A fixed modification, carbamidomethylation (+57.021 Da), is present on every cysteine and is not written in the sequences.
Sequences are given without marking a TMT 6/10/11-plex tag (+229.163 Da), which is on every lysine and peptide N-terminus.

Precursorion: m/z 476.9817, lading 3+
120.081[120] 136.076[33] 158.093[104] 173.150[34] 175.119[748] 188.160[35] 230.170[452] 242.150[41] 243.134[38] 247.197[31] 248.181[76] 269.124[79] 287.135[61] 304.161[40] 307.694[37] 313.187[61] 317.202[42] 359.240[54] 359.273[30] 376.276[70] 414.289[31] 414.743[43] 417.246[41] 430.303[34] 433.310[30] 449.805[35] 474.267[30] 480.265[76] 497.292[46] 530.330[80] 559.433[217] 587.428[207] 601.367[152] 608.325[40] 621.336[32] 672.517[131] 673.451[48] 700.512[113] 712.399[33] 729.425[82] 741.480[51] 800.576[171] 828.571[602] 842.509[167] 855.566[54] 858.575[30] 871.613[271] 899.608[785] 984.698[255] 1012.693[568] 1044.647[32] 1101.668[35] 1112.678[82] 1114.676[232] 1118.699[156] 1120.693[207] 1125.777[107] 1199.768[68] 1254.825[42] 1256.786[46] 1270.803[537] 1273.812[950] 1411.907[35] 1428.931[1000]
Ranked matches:
* KLQALIER [99%]
Formula: C59[13C]8H119N15[15N]2O16
Monoisotopic mass: 1427.9230 Da
Mass error: +0.2 ppm
Matched intensity: 65%
Observed mass: 1427.923 Da
Order taken from the database: none
Interpreted peaks: 158.09 (y1-NH3), 175.12 (y1), 230.17 (intact tag), 242.15 (LQ internal), 243.13 (IE internal), 287.14 (y2-NH3), 304.16 (y2), 313.19 (LQA internal), 417.25 (y3), 530.33 (y4), 559.43 (a1), 587.43 (b1), 601.37 (y5), 672.52 (a2), 700.51 (b2), 712.40 (y6-NH3), 729.43 (y6), 800.58 (a3), 828.57 (b3), 842.51 (y7), 871.61 (a4), 899.61 (b4), 984.70 (a5), 1012.69 (b5), 1125.78 (b6), 1254.83 (b7), 1428.93 (p)

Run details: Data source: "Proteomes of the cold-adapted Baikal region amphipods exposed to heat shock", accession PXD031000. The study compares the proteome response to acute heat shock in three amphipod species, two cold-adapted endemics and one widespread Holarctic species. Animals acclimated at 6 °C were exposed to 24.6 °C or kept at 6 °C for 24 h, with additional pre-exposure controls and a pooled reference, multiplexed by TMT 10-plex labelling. Proteolysis was carried out with trypsin. These spectra were measured on Q Exactive. Fragment peaks have been charge-reduced to 1+ wherever their charge could be determined.